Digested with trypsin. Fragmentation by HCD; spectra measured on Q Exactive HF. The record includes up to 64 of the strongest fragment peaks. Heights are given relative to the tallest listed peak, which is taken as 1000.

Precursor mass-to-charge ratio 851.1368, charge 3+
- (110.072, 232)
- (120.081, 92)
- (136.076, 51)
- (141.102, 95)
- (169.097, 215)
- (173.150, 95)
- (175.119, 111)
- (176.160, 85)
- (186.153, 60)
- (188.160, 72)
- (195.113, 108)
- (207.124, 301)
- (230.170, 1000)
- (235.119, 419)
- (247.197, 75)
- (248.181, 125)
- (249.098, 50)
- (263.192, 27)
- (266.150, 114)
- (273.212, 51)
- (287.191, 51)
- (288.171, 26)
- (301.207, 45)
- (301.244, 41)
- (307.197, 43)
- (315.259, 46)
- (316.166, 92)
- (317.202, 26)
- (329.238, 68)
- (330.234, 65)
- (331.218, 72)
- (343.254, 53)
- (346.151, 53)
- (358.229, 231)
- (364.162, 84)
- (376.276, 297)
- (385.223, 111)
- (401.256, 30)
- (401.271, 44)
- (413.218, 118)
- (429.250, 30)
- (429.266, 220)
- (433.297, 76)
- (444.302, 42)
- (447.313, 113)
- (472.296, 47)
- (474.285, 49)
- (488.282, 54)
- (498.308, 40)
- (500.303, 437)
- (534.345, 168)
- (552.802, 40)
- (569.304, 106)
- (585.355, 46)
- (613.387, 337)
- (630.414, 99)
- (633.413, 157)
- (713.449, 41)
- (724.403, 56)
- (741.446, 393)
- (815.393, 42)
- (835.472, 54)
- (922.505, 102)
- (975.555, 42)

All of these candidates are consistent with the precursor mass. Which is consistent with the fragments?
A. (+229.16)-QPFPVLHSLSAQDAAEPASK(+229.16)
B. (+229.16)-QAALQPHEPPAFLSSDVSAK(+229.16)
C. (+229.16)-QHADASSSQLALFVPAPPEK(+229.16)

B, namely (+229.16)-QAALQPHEPPAFLSSDVSAK(+229.16). Ion matches (b and y): 3 for A, 15 for B and 2 for C.

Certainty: 99%
Assigned peaks: 376.276 is y1 +K(+229.16); 447.313 is y2 +A; 534.345 is y3 +S; 633.413 is y4 +V; 835.472 is y6 +SD; 922.505 is y7 +S; 724.403 is y12++; 358.229 is b1 +(+229.16)-Q; 429.266 is b2 +A; 500.303 is b3 +A; 613.387 is b4 +L; 741.446 is b5 +Q; 975.555 is b7 +PH; 488.282 is b7++; 552.802 is b8++ +E; 330.234 is a1; 401.271 is a2; 713.449 is a5; 141.102 is internal-PA-CO; 169.097 is internal-PA; 195.113 is internal-PP; 207.124 is internal-PH-CO; 235.119 is internal-PH; 266.150 is internal-PPA; 316.166 is internal-PAF; 346.151 is internal-PHE-H2O; 364.162 is internal-PHE; 413.218 is internal-PPAF; 429.250 is internal-PAFL; 110.072 is imm H; 120.081 is imm F; 230.170 is intact tag